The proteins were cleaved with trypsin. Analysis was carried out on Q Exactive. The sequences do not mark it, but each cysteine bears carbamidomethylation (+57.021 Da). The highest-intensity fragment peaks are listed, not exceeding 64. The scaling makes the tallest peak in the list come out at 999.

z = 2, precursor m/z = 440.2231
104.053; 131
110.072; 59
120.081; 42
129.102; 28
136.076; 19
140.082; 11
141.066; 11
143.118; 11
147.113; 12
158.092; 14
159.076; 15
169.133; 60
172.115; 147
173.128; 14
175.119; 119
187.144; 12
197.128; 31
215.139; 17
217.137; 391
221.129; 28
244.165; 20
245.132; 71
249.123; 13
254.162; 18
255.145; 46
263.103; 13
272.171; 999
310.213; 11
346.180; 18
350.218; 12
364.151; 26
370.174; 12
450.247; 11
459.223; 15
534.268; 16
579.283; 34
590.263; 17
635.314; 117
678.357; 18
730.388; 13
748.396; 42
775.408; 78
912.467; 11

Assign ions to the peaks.
175.119,y1 +R
272.171,y2 +P
534.268,y4 +FD
635.314,y5 +T
748.396,y6 +L
245.132,b2 +ML
346.180,b3 +T
158.092,y1-NH3
254.162,y2-H2O
255.145,y2-NH3
370.174,y3-NH3
730.388,y6-H2O
590.263,b5-H2O
217.137,a2
187.144,int LT-CO
197.128,int LT-H2O
215.139,int LT
221.129,int TF-CO
249.123,int TF
263.103,int FD
364.151,int TFD
104.053,immonium M
120.081,immonium F

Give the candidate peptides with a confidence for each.
MLTFDPR (0.99)

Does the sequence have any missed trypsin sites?
Count: 0.

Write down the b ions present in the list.
b2 and b3.

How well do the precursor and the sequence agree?
The deviation from the calculated m/z of 440.2233 is -0.4 ppm.